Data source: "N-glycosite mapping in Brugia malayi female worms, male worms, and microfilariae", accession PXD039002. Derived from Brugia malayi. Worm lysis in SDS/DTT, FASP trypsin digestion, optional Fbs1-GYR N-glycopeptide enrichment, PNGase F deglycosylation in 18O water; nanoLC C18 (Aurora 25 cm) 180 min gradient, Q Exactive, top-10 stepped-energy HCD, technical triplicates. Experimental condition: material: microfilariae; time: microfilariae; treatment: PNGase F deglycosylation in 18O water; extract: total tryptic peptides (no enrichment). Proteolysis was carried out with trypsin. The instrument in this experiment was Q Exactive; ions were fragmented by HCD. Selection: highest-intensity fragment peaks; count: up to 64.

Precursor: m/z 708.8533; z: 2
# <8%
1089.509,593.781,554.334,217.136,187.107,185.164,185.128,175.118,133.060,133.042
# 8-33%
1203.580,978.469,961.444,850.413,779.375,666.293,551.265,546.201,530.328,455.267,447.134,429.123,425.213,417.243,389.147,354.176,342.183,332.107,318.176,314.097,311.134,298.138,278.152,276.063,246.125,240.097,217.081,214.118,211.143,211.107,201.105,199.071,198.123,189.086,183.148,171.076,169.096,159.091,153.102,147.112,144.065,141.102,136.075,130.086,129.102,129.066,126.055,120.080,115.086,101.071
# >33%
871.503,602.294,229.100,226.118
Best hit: VNPQQAIDC[Carbamidomethyl]LMK
Certainty: 99%
Also possible: nothing close
Modifications: carbamidomethylation on C9
Molecular formula: C59H101N17O19S2
Monoisotopic mass: 1415.6901 Da
Intensity explained: 35%
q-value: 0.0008
Taxon: Brugia malayi
Measured neutral mass: 1415.692 Da
Order taken from the database: V1-N2, P3-Q4, C9-L10
Peaks accounted for: 147.112 [y_1+]; 278.152 [y_2+]; 551.265 [y_4+]; 666.293 [y_5+]; 779.375 [y_6+]; 850.413 [y_7+]; 978.469 [y_8+]; 1203.580 [y_10+]; 602.294 [y_10++]; 214.118 [b_2+]; 129.102 [y_1-H2O+]; 130.086 [y_1-NH3+]; 961.444 [y_8-NH3+]; 1089.509 [y_9-NH3+]; 593.781 [y_10-NH3++]; 354.176 [internal-PQQ]; 389.147 [internal-IDC[Carbamidomethyl]]; 425.213 [internal-PQQA]; 101.071 [imm(Q)]; 133.042 [imm(C(cam))]